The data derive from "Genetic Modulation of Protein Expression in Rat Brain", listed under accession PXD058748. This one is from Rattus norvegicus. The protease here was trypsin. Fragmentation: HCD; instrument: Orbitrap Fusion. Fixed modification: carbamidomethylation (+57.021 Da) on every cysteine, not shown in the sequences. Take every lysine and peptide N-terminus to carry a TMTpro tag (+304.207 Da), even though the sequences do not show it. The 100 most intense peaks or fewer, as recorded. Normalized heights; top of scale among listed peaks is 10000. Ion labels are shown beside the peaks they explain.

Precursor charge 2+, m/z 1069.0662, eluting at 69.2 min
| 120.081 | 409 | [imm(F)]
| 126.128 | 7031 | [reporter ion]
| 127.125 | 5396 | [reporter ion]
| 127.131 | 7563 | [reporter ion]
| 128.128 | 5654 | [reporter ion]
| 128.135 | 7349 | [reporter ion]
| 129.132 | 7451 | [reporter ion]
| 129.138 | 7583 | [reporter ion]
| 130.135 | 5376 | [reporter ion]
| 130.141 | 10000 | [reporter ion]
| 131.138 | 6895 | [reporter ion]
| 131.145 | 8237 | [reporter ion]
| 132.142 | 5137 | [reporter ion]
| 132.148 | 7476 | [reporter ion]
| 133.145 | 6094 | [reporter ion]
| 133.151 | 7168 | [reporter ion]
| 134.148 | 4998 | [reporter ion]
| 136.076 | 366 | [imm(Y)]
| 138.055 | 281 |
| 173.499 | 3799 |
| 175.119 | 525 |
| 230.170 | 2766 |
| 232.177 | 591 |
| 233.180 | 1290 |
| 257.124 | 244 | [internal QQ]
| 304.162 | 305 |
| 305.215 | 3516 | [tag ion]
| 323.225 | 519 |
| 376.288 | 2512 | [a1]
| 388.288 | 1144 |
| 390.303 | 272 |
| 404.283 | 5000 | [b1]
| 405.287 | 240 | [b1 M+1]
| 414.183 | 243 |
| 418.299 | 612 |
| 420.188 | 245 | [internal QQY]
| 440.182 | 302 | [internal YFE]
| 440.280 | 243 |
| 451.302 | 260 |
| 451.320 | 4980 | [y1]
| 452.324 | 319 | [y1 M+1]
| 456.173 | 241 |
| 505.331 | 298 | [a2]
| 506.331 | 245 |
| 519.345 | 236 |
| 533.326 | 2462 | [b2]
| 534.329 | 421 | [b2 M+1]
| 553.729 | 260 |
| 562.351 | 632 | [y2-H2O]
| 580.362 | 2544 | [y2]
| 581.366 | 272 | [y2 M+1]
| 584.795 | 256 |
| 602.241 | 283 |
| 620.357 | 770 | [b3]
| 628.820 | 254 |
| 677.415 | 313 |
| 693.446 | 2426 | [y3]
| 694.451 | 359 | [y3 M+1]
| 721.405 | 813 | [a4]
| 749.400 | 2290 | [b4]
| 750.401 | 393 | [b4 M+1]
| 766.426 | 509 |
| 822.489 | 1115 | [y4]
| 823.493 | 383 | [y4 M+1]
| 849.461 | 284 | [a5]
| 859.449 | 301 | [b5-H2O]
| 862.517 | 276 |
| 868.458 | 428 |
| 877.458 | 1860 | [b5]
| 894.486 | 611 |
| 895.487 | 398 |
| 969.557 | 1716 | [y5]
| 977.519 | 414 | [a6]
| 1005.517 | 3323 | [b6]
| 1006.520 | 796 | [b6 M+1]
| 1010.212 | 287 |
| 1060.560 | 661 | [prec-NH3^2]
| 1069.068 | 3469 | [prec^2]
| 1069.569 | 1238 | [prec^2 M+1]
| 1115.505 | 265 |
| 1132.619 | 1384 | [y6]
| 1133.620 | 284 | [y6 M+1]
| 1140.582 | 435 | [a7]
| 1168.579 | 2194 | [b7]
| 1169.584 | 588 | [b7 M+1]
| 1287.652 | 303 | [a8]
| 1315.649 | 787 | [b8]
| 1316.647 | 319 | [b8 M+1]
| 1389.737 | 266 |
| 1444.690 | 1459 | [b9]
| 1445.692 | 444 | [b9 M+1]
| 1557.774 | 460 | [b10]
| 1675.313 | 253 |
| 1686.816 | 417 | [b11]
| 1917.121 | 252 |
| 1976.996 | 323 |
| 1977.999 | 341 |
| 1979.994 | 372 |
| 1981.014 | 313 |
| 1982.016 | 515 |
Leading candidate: VESEQQYFEIEK (prob. 0.99)
PTMs: only the fixed ones; Elemental formula: C84[13C]14H151N17[15N]4O31; Calculated monoisotopic mass: 2136.1236 Da; Backbone bonds with an ion: 11 of 11; Protein: Nucleoprotein TPR (Tpr, F1MA98); Protein's organism: Rattus norvegicus; Precursor neutral mass: 2136.118 Da